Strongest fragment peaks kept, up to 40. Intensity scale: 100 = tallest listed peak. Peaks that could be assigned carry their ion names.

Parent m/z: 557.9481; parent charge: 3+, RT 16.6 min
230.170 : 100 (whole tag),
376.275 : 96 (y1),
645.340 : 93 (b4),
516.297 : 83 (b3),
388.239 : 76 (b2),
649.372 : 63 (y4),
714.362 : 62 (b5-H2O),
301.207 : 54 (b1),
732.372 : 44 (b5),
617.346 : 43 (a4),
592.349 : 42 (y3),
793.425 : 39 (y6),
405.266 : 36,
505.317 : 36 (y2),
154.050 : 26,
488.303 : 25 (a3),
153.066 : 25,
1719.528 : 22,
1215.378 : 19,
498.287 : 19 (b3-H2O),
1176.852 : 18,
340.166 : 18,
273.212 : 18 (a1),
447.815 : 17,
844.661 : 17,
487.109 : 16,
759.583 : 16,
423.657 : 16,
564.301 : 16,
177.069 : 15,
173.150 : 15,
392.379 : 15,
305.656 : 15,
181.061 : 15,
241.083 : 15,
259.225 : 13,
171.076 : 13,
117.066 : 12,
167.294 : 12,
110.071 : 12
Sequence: [TMT6plex]-ASQESM[Oxidation]GSGSEK[TMT6plex] [99%]
Theoretical neutral mass: 1670.8187 Da; Share of listed intensity explained: 68%; Bonds covered: 10 of 11; Source protein: Heat shock 70 kDa protein 8 (KIW84_065475, A0A9D5A9T4); Protein positions: 27-38; Species: Pisum sativum; Measured neutral mass: 1670.822 Da; Order not shown by the fragments: G7-S8

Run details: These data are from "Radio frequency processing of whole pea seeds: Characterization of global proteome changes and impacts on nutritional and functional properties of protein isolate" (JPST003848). Species sampled: Lathyrus oleraceus subsp. oleraceus. Sample conditions: material: seed protein isolate. Proteolysis: trypsin. Precursors were fragmented using HCD; instrument: Q Exactive.